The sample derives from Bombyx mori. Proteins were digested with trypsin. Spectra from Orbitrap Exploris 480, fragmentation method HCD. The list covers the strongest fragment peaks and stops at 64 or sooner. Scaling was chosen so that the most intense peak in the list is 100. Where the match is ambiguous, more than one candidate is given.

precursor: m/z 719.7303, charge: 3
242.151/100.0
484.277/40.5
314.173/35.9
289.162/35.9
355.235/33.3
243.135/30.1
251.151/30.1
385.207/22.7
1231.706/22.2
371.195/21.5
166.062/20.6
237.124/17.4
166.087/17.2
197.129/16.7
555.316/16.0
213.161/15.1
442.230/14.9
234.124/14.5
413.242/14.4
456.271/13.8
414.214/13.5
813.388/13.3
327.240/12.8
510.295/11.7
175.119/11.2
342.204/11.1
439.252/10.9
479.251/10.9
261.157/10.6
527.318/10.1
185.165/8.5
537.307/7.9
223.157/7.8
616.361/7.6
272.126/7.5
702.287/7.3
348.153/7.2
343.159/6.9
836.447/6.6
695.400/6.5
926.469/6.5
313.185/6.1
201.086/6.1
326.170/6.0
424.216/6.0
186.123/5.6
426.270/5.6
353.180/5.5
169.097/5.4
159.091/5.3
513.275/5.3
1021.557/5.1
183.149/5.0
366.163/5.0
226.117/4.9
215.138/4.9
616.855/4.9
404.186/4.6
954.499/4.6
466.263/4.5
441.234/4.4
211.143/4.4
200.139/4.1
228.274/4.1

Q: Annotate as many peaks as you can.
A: 223.157 a2; 251.151 b2; 261.157 y2; 414.214 b3; 513.275 b4; 537.307 y4; 616.361 y10^2+; 813.388 b7; 836.447 y7; 926.469 b8; 1021.557 y8; 1231.706 y10

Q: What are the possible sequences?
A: IHYVADNIPIK(+57.02)AIDYLNK, 90%